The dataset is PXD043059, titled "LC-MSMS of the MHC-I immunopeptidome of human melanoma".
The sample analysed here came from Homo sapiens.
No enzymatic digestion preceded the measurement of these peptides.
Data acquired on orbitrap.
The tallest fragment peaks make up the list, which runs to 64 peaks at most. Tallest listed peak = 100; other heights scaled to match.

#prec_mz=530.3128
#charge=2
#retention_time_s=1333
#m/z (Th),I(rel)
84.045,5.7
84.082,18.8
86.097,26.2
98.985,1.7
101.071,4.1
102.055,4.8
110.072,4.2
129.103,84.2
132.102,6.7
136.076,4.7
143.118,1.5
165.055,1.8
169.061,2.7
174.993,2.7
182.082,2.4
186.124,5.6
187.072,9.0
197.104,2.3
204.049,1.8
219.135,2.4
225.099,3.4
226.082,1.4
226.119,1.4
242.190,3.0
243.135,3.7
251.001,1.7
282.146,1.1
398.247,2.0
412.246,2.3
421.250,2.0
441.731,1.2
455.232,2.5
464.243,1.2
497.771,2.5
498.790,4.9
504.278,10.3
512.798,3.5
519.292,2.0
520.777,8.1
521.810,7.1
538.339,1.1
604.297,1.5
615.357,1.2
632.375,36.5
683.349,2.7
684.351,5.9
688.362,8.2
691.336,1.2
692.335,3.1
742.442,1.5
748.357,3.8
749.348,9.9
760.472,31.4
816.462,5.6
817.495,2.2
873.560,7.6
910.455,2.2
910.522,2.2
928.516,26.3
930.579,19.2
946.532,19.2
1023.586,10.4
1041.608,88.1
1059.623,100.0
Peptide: EGLKKRESL (99%)
Mods: none; Chemical formula: C45H82N14O15; Monoisotopic mass: 1058.6084 Da; Precursor error: +2.5 ppm; Matched intensity: 49%; Cleavages seen: 7 of 8; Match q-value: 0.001; Protein's organism: Homo sapiens; Residues the ladder does not order: R6-E7
Ion assignments: imm(E-H2O) 84.045, imm(K-NH3) 84.082, imm(L/I) 86.097, a1 102.055, y1 132.102, b2-H2O 169.061, b2 187.072, y2 219.135, b3-H2O 282.146, b7-H2O++ 412.246, b7++ 421.250, y4 504.278, b5-H2O 538.339, y5 632.375, y6 760.472, y7 873.560, b8-H2O 910.522, b8 928.516, y8 930.579, parent 1059.623